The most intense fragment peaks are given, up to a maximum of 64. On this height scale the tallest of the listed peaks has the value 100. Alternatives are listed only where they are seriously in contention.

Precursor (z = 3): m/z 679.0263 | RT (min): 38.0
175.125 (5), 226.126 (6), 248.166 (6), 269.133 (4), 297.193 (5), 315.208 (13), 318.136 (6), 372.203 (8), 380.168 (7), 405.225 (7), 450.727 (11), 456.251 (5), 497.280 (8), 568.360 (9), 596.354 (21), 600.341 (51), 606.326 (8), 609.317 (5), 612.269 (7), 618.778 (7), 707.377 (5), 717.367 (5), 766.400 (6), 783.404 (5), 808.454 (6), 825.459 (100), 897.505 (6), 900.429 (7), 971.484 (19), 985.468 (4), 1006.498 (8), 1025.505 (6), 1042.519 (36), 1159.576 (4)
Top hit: STEEPKVEAAPAPQPSTPAK - 0.90
Precursor mass error: +14.8 ppm | Intensity explained: 66% | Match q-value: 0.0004 | Stretches of unproven order: S1-E3, E4-E8, P11-A12, P13-Q14, P15-T17, P18-K20
Labelled peaks:
ion	m/z
int. PQ	226.126
y3-H2O	297.193
y3	315.208
b3	318.136
b8^2+	450.727
y10^2+	497.280
int. PKVEAA	596.354
y6	600.341
y8	825.459
b9	971.484
b10	1042.519

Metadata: The sample: organism: Leptospira biflexa; strain: serovar Patoc strain Patoc 1 (Paris); fraction: gel section 9. Proteins were subjected to digestion with trypsin. Acquisition instrument: Q Exactive.